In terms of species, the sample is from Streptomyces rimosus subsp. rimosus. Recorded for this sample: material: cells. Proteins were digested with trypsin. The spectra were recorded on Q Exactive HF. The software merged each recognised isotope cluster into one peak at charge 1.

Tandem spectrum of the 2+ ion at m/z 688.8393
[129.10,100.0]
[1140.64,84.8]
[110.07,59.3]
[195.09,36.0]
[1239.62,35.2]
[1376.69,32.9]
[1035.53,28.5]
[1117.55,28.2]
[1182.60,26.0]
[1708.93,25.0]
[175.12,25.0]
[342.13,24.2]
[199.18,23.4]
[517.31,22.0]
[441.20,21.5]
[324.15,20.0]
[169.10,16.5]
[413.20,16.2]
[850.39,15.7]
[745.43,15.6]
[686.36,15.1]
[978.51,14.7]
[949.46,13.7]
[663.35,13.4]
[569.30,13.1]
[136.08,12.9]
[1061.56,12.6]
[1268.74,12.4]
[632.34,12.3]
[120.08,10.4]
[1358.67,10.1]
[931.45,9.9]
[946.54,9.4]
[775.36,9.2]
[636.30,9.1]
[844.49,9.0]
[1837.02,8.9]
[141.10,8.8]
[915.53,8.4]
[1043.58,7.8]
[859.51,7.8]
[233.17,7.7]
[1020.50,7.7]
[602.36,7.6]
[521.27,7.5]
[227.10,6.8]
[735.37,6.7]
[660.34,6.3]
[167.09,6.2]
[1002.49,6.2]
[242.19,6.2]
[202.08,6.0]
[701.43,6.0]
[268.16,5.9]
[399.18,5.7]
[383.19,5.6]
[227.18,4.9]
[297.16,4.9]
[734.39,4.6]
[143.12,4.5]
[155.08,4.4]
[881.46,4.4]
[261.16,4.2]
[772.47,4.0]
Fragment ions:
m/z 110.07: immonium H
m/z 195.09: b2
m/z 1239.62: y11
m/z 1376.69: precursor
m/z 1035.53: y9
m/z 1182.60: y10
m/z 175.12: y1
m/z 324.15: b3-H2O
m/z 978.51: y8
m/z 663.35: y5
m/z 136.08: immonium Y
m/z 120.08: immonium F
m/z 167.09: a2
m/z 399.18: b4
m/z 734.39: y6
m/z 881.46: y7
Call: HGFGPFAPEVYR
Conf.: secure, 99%
Molecular formula: C66H89N17O16
Calculated monoisotopic mass: 1375.6673 Da
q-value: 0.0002
Taxon: Streptomyces rimosus
Neutral mass: 1375.664 Da